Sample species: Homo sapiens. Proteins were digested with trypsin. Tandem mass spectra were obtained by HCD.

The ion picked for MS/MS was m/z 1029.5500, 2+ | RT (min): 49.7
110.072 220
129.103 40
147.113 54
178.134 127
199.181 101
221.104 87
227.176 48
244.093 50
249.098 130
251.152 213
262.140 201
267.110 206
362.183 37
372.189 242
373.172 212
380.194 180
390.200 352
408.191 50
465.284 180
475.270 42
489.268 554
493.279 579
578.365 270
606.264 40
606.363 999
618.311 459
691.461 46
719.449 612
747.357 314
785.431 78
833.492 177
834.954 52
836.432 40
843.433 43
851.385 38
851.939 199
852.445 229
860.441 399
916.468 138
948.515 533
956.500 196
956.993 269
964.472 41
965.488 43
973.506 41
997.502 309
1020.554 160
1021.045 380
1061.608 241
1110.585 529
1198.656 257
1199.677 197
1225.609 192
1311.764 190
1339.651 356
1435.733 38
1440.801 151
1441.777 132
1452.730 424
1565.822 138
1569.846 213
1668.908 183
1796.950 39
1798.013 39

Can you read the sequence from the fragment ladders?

Given a precursor m/z of 1029.5500 and a charge of 2+, the neutral mass equals 2057.085 Da.

y ions: C-terminus first, starting mass water plus a proton (19.018):
y1 147.113: +128.095 = K
y2 262.140: +115.027 = D
y3 390.200: +128.060 = Q
y4 489.268: +99.068 = V
y5 618.311: +129.043 = E
y6 747.357: +129.046 = E
y7 860.441: +113.084 = L/I
y8 997.502: +137.061 = H
y9 1110.585: +113.083 = L/I
y10 1225.609: +115.024 = D
y11 1339.651: +114.042 = N
y12 1452.730: +113.079 = L/I
y13 1565.822: +113.092 = L/I
From the end of the y ladder to the whole peptide (MH+): 492.27 = an unassigned stretch

b series read N-terminus first; origin at a proton (1.007):
b2 227.176: +226.169 = perhaps L/I + L/I
b4 493.279: +266.103 = possibly E + H (order not shown)
b5 606.363: +113.084 = L/I
b6 719.449: +113.086 = L/I
b7 833.492: +114.043 = N
b8 948.515: +115.023 = D
b9 1061.608: +113.093 = L/I
b10 1198.656: +137.048 = H
b12 1440.801: +242.145 = possibly E + L/I, or K + N (order not shown)
b13 1569.846: +129.045 = E
b14 1668.908: +99.062 = V
b15 1796.950: +128.042 = Q
Delta mass, final b ion to full peptide (MH+ minus water): 243.13 = possibly D + K, or R + S (order not shown)

Combined: (226.169 Da)(266.103 Da)LLNDLHLEEVQDK. These steps give only the mass of each gap. I and L are not distinguished.

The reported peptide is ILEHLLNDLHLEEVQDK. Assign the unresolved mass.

IL weighs 226.168, for the gap of 226.169.
EH weighs 266.102, for the gap of 266.103.
Its calculated mass is 2057.079 Da, and the precursor gives 2057.085.

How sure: very strong
What each peak is:
| m/z | ion |
|---|---|
| 147.113 | y1 |
| 262.140 | y2 |
| 390.200 | y3 |
| 489.268 | y4 |
| 618.311 | y5 |
| 747.357 | y6 |
| 860.441 | y7 |
| 997.502 | y8 |
| 1110.585 | y9 |
| 1225.609 | y10 |
| 1339.651 | y11 |
| 1452.730 | y12 |
| 1565.822 | y13 |
| 851.939 | y14^2 |
| 916.468 | y15^2 |
| 227.176 | b2 |
| 493.279 | b4 |
| 606.363 | b5 |
| 719.449 | b6 |
| 833.492 | b7 |
| 948.515 | b8 |
| 1061.608 | b9 |
| 1198.656 | b10 |
| 1440.801 | b12 |
| 1569.846 | b13 |
| 1668.908 | b14 |
| 834.954 | b14^2 |
| 1796.950 | b15 |
| 956.500 | b16^2 |
| 129.103 | y1-H2O |
| 372.189 | y3-H2O |
| 373.172 | y3-NH3 |
| 843.433 | y14-NH3^2 |
| 475.270 | b4-H2O |
| 199.181 | a2 |
| 465.284 | a4 |
| 578.365 | a5 |
| 1020.554 | prec-H2O^2 |
| 1021.045 | prec-NH3^2 |
| 244.093 | int. QD |
| 249.098 | int. EH-H2O |
| 251.152 | int. HL |
| 267.110 | int. EH |
| 362.183 | int. LEH-H2O |
| 380.194 | int. LEH |
| 110.072 | imm H |
| 852.445 | y14^2 iso1 |
| 956.993 | b16^2 iso1 |